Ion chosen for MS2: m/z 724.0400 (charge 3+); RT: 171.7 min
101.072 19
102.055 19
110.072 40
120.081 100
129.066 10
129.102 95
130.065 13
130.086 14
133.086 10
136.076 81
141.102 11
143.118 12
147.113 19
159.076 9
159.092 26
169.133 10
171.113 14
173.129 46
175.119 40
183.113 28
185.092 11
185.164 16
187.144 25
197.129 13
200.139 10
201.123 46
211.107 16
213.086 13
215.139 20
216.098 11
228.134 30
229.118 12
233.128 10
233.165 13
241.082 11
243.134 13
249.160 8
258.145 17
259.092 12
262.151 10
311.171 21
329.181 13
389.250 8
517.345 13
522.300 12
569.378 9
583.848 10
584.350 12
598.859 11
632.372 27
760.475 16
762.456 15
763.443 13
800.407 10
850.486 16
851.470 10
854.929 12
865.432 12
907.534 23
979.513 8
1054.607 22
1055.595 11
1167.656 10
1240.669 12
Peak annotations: y1 +K at 147.113 | y4 +ITR at 517.345 | y5 +D at 632.372 | y6 +K at 760.475 | y7 +F at 907.534 | y8 +F at 1054.607 | y9 +W at 1240.669 | y12²⁺ +TEE at 800.407 | b2 +LN at 228.134 | b3 +T at 329.181 | y1-H2O at 129.102 | y1-NH3 at 130.086 | b2-NH3 at 211.107 | b3-H2O at 311.171 | a2 at 200.139 | imm E at 102.055 | imm F at 120.081 | imm W at 159.092
Possible sequences:
  LNTLETEEWFFKDITRK | 90%
Calculated monoisotopic mass: 2169.1106 Da
Error: -5.7 ppm
Bond coverage: 10 of 16
Protein match: Tyrosine-protein kinase Lyn (LYN, P07948)
Taxon: Homo sapiens

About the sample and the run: The sample under study is from Homo sapiens. The sample: material: primary fibroblasts; treatment: interleukin 1-beta; extract: cytoplasmic fraction; method: Q Exactive, data-dependent, label-free. Peptides were generated by digestion with trypsin. The method of fragmentation was HCD.